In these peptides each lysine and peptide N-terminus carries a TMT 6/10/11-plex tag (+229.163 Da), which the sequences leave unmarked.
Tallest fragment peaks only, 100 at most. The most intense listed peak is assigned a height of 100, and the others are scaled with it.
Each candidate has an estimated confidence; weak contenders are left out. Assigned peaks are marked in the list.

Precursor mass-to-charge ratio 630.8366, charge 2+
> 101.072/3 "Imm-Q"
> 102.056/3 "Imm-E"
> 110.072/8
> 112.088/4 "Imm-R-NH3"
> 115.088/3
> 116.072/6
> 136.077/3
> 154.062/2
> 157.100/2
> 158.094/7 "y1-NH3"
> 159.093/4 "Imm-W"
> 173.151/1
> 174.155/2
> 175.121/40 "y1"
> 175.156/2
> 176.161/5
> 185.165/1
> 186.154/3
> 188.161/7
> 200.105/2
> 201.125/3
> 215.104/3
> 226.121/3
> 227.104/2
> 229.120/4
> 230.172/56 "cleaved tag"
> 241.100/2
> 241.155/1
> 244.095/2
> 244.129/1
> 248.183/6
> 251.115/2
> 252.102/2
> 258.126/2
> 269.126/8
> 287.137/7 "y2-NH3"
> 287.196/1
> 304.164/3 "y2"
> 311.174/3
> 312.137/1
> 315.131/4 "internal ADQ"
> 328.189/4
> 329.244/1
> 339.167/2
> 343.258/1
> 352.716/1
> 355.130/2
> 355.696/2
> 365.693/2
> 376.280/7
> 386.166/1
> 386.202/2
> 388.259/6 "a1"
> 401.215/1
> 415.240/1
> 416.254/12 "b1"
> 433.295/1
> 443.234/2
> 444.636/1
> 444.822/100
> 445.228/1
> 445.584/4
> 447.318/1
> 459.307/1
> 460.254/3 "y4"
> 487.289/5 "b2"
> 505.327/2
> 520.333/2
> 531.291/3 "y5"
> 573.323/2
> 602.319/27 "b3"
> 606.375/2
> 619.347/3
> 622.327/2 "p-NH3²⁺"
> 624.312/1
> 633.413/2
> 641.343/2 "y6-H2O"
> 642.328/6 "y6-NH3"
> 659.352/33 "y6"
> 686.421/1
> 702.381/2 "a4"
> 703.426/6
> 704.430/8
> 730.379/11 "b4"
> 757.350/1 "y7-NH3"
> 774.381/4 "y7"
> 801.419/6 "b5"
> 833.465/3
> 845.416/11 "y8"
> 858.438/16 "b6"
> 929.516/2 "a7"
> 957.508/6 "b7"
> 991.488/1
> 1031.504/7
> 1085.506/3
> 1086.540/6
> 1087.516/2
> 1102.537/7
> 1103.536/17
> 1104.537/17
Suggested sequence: WADQAGVER
Estimated confidence: 99%
Modified residues: only the fixed ones | Formula: C52[13C]4H86N15[15N]O17 | Monoisotopic mass: 1259.6461 Da | Precursor error: +9.9 ppm | Bond coverage: 8 of 8 | Order not fixed by the main ion series: none

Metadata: A single TMT-labelled proteomics run of an Erwinia sample, apparently testing acquisition settings (Top10 HCD, isolation width 2, stepped collision energy 45, 60 min gradient). The proteins had been digested by trypsin. Frag. method: HCD.